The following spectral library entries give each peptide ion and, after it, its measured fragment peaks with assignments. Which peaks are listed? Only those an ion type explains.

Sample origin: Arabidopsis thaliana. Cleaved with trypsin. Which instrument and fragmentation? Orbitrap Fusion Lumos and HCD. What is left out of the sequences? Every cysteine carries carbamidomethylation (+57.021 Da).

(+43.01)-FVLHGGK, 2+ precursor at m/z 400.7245
110.071;26 [imm(H)]
120.081;100 [imm(F)]
129.102;28 [y(1)-H2O]
130.086;8 [y(1)-NH3]
147.113;15 [y(1)]
163.087;76 [a(1)]
191.082;56 [b(1)]
195.088;13 [int. HG]
199.611;3 [y(4) 2+]
204.135;6 [y(2)]
223.156;3 [int. LH-CO]
251.151;19 [int. LH]
252.109;4 [int. HGG]
256.153;6 [y(5) 2+]
261.156;49 [y(3)]
290.151;12 [b(2)]
305.688;8 [y(6) 2+]
308.172;6 [int. LHG]
350.219;11 [int. VLH]
365.193;4 [int. LHGG]
380.206;11 [y(4)-H2O]
392.212;7 [prec-NH3 2+]
398.215;59 [y(4)]
403.231;4 [b(3)]
407.241;4 [int. VLHG]
511.300;74 [y(5)]
610.367;40 [y(6)]
Match confidence: very likely